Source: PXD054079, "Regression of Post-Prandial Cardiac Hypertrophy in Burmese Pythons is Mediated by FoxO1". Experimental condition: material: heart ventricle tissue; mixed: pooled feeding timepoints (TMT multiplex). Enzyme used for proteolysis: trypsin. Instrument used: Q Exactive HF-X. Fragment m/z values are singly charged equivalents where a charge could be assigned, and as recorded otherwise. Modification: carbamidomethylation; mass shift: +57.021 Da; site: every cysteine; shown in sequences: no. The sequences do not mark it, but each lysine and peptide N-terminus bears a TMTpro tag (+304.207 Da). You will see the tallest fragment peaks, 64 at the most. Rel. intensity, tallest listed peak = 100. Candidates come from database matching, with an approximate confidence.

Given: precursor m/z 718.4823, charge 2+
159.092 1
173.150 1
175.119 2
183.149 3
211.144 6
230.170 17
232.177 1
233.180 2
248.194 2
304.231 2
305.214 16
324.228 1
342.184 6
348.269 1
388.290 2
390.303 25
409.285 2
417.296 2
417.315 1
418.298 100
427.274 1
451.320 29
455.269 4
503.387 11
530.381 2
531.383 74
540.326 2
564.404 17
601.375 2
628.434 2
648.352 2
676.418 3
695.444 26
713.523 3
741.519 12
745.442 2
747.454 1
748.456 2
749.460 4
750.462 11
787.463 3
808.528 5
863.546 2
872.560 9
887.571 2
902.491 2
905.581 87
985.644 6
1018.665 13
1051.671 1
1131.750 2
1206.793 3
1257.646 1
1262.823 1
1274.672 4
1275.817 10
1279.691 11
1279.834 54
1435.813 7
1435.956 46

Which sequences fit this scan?
LIPIMLK - 0.99

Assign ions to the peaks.
183.149	int(IP-CO)
211.144	int(IP)
305.214	whole tag
324.228	int(IPI)
342.184	int(PIM)
390.303	a(1)
418.298	b(1)
451.320	y(1)
455.269	int(IPIM)
503.387	a(2)
531.383	b(2)
564.404	y(2)
628.434	b(3)
695.444	y(3)
713.523	a(4)
741.519	b(4)
808.528	y(4)
872.560	b(5)
905.581	y(5)
985.644	b(6)
1018.665	y(6)
1435.956	precursor

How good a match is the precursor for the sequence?
The calculated m/z is 718.4819, so the error is +0.5 ppm.

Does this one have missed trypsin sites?
Zero missed sites.

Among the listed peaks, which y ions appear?
y1, y2, y3, y4, y5 and y6.